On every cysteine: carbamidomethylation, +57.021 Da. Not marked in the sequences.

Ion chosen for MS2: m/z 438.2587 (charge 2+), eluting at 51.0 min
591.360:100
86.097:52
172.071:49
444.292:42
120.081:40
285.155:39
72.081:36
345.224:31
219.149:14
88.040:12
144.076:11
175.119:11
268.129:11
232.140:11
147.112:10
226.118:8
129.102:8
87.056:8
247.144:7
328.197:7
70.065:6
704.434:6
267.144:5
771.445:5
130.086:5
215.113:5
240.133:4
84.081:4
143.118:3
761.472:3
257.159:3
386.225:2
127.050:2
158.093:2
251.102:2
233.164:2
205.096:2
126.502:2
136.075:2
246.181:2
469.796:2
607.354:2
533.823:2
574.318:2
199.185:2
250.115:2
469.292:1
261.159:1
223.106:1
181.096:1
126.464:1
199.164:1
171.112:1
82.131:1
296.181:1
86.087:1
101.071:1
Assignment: NGLFVLGR
Confidence: very strong, 99%
Calculated monoisotopic mass: 874.5025 Da; Precursor mass error: +0.4 ppm; Backbone bonds with an ion: 7 of 7; Taxon: Sordaria macrospora; Observed mass: 874.503 Da; Specificity: one end was not made by the enzyme; Stretches of unproven order: none
Identified fragments: {"imm V": 72.081, "imm L/I": 86.097, "a1": 87.056, "imm F": 120.081, "GL-CO internal": 143.118, "a2": 144.076, "y1-NH3": 158.093, "GL internal": 171.112, "b2": 172.071, "y1": 175.119, "y2-NH3": 215.113, "FV-CO internal": 219.149, "y2": 232.140, "LF-CO internal": 233.164, "FV internal": 247.144, "a3": 257.159, "LF internal": 261.159, "b3-H2O": 267.144, "b3-NH3": 268.129, "b3": 285.155, "y5++": 296.181, "y3-NH3": 328.197, "y3": 345.224, "y4": 444.292, "y5": 591.360, "y7": 761.472}

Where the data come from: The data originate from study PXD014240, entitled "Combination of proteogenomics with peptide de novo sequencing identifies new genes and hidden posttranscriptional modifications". The sample was sourced from Sordaria macrospora. Experimental condition: strain: R19027 (wild type); genotype: wild type; genome: PRJNA391581; material: mycelium; time: 7 days; medium: BMM liquid medium; method: trypsin digestion, pH 8. The protease here was trypsin.